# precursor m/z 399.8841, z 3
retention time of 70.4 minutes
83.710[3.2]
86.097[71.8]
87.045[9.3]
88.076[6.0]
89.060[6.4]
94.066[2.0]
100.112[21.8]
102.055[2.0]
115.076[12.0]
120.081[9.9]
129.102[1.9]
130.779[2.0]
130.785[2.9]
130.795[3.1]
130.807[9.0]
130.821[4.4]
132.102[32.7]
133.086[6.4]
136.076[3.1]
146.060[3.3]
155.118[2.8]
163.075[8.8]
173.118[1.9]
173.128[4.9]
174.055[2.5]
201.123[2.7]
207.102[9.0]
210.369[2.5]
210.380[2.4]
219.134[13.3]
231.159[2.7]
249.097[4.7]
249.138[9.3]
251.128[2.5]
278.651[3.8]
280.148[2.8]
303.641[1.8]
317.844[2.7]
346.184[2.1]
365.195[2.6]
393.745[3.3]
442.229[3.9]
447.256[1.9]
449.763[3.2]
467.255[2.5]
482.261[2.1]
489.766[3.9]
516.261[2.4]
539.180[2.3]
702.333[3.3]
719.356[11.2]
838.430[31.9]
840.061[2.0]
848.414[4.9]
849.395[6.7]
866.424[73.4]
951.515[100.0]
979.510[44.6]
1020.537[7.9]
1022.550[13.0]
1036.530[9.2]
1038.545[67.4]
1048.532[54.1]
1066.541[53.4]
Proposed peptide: ERNRYFISL, probability 0.99
Modified residues: none
Monoisotopic mass: 1196.6302 Da
Error: +0.2 ppm
Matched intensity: 73%
Protein match: E3 ubiquitin-protein ligase RNF25 (RNF25, Q96BH1)
Position in protein: 257-265
Organism: Homo sapiens
Peak labels: y1 +L 132.102, y2 +S 219.134, b4++ 278.651, b5 +Y 719.356, b6 +F 866.424, b7 +I 979.510, b8 +S 1066.541, y2-H2O 201.123, b5-NH3 702.333, b6-H2O 848.414, b6-NH3 849.395, b8-H2O 1048.532, a1 102.055, a6 838.430, a7 951.515, a8 1038.545, immonium L/I 86.097, immonium F 120.081, immonium Y 136.076

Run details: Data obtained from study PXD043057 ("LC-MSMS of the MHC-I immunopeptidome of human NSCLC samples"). The biological source of the sample is Homo sapiens. The sample: material: lung tumor tissue; clinical group: non-small cell lung carcinoma; extract: MHC class I immunoprecipitation (W6/32), eluted peptides. The workflow contained no protease digestion step. The mass spectrometer used for acquisition was orbitrap.